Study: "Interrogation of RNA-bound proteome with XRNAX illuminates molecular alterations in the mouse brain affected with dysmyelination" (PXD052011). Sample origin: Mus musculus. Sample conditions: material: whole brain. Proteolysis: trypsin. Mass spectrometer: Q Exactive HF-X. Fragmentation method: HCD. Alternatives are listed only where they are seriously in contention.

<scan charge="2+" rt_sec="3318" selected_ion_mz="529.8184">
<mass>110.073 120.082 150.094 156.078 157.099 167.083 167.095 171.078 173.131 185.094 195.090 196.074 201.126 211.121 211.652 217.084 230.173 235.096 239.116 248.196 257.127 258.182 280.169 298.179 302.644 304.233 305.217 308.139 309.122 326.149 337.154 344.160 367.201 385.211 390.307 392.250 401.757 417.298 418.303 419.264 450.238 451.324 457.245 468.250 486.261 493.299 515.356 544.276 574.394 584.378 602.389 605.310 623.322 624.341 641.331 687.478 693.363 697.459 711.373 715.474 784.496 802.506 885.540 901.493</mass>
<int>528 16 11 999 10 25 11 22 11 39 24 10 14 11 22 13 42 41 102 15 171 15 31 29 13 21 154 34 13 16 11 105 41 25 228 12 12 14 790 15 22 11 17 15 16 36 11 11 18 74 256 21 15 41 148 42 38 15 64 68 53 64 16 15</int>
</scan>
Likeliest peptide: (tmtpro)-IPSISTH (very high)
Theoretical neutral mass: 1057.6092 Da; Precursor error: +12.3 ppm; Matched intensity: 85%; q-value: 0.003; Organism: Mus musculus; Measured neutral mass: 1057.622 Da; Order not fixed by the main ion series: none
Identified fragments: H immonium (110.073), y1 (156.078), internal-PS-28 (157.099), internal-PS-18 (167.083), internal-SI-28 (173.131), internal-PS (185.094), internal-SI (201.126), y2-18 (239.116), y2 (257.127), internal-PSI-18 (280.169), internal-PSI (298.179), cleaved tag (305.217), y3-18 (326.149), y3 (344.160), internal-PSIS (385.211), a1 (390.307), b1 (418.303), y4 (457.245), internal-PSIST (486.261), b2 (515.356), y5 (544.276), a3 (574.394), b3-18 (584.378), b3 (602.389), y6-18 (623.322), y6 (641.331), a4 (687.478), b4-18 (697.459), b4 (715.474), b5-18 (784.496), b5 (802.506), b6-18 (885.540)